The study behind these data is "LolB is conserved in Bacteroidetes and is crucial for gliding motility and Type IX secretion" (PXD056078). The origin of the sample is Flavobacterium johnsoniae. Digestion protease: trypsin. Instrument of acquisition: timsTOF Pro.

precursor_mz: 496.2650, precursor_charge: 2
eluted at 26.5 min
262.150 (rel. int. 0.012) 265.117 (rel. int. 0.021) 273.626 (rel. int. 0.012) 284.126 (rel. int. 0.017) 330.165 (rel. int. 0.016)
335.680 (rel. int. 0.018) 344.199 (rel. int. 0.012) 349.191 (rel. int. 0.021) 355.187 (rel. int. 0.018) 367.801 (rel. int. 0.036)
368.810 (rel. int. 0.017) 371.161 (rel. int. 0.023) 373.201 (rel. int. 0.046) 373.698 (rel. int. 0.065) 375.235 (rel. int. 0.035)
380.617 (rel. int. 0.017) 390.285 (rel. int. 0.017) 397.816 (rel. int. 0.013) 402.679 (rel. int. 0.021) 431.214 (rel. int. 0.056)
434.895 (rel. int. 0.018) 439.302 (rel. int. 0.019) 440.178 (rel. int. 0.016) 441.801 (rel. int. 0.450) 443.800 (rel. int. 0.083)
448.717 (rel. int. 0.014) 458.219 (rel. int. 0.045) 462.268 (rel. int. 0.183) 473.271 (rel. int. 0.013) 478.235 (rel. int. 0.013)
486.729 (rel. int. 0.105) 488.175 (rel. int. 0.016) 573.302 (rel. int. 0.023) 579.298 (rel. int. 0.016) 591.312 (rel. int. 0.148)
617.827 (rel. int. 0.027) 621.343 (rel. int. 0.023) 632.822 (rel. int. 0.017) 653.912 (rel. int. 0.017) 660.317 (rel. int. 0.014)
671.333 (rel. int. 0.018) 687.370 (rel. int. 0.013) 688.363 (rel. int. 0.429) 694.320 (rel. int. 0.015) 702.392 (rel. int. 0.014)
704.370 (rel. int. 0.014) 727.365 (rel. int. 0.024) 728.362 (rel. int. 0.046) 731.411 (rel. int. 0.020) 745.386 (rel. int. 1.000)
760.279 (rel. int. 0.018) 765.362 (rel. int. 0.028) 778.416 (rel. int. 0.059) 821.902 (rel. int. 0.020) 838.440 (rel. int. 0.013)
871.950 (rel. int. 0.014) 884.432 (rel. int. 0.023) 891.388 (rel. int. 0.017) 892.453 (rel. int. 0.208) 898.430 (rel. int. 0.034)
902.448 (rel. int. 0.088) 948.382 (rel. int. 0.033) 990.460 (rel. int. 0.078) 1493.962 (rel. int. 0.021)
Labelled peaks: 262.150 is y2 +SR, 375.235 is y3 +I, 462.268 is y4 +S, 591.312 is y5 +E, 688.363 is y6 +P, 745.386 is y7 +G, 892.453 is y8 +F, 573.302 is y5-H2O, 671.333 is y6-NH3, 335.680 is y6-H2O++, 728.362 is y7-NH3, 284.126 is int GPE, 330.165 is int ESI
Putative peptide: VFGPESISR (0.99)
Mods: none
Calculated mass: 990.5134 Da
Precursor error: +2.0 ppm
Backbone bonds with an ion: 7 of 8
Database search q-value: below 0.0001
Taxon: Flavobacterium johnsoniae
Precursor neutral mass: 990.515 Da
Residues the ladder does not order: S8-R9